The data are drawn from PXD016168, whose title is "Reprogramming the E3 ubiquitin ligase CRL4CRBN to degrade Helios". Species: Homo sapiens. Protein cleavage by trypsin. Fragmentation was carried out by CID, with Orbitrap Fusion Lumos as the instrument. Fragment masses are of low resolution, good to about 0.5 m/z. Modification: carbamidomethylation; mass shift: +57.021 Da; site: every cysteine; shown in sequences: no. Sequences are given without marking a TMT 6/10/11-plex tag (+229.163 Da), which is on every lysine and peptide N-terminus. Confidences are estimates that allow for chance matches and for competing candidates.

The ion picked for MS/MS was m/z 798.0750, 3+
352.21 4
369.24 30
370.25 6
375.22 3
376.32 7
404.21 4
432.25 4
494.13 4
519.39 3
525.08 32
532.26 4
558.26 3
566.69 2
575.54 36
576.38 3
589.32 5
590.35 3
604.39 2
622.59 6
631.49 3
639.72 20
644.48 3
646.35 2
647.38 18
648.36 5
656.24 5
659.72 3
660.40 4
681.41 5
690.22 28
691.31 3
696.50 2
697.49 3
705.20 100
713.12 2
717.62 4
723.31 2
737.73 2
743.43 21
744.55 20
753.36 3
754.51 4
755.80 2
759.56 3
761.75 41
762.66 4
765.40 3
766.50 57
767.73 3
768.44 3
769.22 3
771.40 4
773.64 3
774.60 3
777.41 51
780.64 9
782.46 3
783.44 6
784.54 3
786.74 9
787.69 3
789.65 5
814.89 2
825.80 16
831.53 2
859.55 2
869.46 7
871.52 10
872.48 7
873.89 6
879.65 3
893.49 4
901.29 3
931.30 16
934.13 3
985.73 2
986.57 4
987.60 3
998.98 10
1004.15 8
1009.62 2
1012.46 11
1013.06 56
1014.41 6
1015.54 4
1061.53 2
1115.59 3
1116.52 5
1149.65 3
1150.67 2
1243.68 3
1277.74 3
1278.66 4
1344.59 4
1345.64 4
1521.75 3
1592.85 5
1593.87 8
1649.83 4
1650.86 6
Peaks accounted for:
y3-NH3: 352.21
y3: 369.24
y3 iso1: 370.25
b3: 519.39
y4: 532.26
b8++: 575.54
y5: 589.32
y6: 646.35
b4: 647.38
b4 iso1: 648.36
b10++: 705.20
y7: 743.43
b11++: 761.75
y8-H2O: 782.46
y8-NH3: 783.44
y8-NH3 iso1: 784.54
b13++: 825.80
y9: 871.52
b16++: 931.30
b7: 986.57
b17++: 1012.46
y11: 1115.59
b8: 1149.65
b8 iso1: 1150.67
y12: 1243.68
b9: 1277.74
b11: 1521.75
b12: 1592.85
b13: 1649.83
Candidate: AAFQPNQYQMLAGPGGYPPR, 90%
Modifications: only the fixed ones
Formula: C106[13C]4H163N28[15N]O29S
Calculated monoisotopic mass: 2391.1997 Da
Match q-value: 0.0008
Precursor neutral mass: 2391.203 Da
Order not shown by the fragments: A1-F3, P5-Q7, P18-R20